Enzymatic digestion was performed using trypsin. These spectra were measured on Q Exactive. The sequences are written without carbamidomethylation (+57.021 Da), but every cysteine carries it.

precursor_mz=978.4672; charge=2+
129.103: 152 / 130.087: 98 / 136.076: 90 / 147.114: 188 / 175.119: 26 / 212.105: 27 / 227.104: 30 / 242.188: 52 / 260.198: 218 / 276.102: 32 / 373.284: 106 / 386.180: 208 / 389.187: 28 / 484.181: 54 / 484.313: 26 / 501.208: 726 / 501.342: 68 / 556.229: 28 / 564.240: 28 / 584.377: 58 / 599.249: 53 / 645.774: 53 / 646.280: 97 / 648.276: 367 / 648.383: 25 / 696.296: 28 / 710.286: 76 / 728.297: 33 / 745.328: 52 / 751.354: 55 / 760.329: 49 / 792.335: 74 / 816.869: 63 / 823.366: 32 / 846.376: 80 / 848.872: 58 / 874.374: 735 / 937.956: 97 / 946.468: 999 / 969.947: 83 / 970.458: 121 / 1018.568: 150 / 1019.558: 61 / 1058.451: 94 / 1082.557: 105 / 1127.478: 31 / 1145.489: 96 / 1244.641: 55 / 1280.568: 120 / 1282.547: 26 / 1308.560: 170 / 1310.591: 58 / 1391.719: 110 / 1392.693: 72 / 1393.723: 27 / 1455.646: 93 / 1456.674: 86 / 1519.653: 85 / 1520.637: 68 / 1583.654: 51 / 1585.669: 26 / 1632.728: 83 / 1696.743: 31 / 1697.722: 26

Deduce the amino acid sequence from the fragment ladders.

The precursor m/z of 978.4672 at charge 2+ translates to a neutral mass of 1954.920 Da.

y series (read from the C-terminus; start 19.018, water plus a proton):
y1 147.114: +128.096 = K
y2 260.198: +113.084 = L/I
y3 373.284: +113.086 = L/I
y4 501.342: +128.058 = Q
y5 648.383: +147.041 = M(+15.99)
y? 1082.557: +434.174 = a stretch that the mass alone does not identify
Difference between MH+ and the last y ion: 873.37 = a stretch that the mass alone does not identify

From the N-terminus, the b series, with one proton (1.007) as its origin:
b? 386.180: +385.173 = a stretch that the mass alone does not identify
b? 501.208: +115.028 = D
b? 648.276: +147.068 = F
b? 745.328: +97.052 = P
b? 874.374: +129.046 = E
b? 1058.451: +184.077 = possibly P + S
b? 1145.489: +87.038 = S
b? 1308.560: +163.071 = Y
b? 1583.654: +275.094 = possibly M(+15.99) + Q
b? 1696.743: +113.089 = L/I
From the final b ion to the whole peptide (MH+ minus water): 241.17 = possibly K + L/I

Result: (385.173 Da)DFPE(184.077 Da)SYM[Oxidation]QLLK, incomplete where a mass is shown. L is written for L/I.

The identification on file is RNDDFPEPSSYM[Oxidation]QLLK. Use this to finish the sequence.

Gap 385.173 -> RND (385.171)
Gap 184.077 -> PS (184.085)
Whole peptide: calculated 1954.909 Da, measured 1954.920.

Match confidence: 99%
Marked peaks: y1 +K = 147.114 | y2 +L = 260.198 | y3 +L = 373.284 | y4 +Q = 501.342 | y5 +M[Oxidation] = 648.383 | y9 = 1082.557 | b3 +RND = 386.180 | b4 +D = 501.208 | b5 +F = 648.276 | b6 +P = 745.328 | b7 +E = 874.374 | b9 +PS = 1058.451 | b10 +S = 1145.489 | b11 +Y = 1308.560 | b12²⁺ +M[Oxidation] = 728.297 | b13 +Q = 1583.654 | b13²⁺ = 792.335 | b14 +L = 1696.743 | b14²⁺ = 848.872 | y1-H2O = 129.103 | y1-NH3 = 130.087 | y2-H2O = 242.188 | y4-NH3 = 484.313 | y5-CH4SO = 584.377 | y9-CH4SO = 1018.568 | y12-CH4SO = 1391.719 | b4-NH3 = 484.181 | b10-H2O = 1127.478 | b10-H2O²⁺ = 564.240 | b11-H2O²⁺ = 645.774 | b11-NH3²⁺ = 646.280 | b13-CH4SO = 1519.653 | b14-CH4SO = 1632.728 | a7 = 846.376 | a11 = 1280.568 | precursor-CH4SO²⁺ = 946.468 | precursor-NH3²⁺ = 969.947 | internal PE = 227.104 | internal M[Oxidation]Q = 276.102 | internal M[Oxidation]QL = 389.187 | internal PSSYM[Oxidation]Q = 710.286 | Imm-Y = 136.076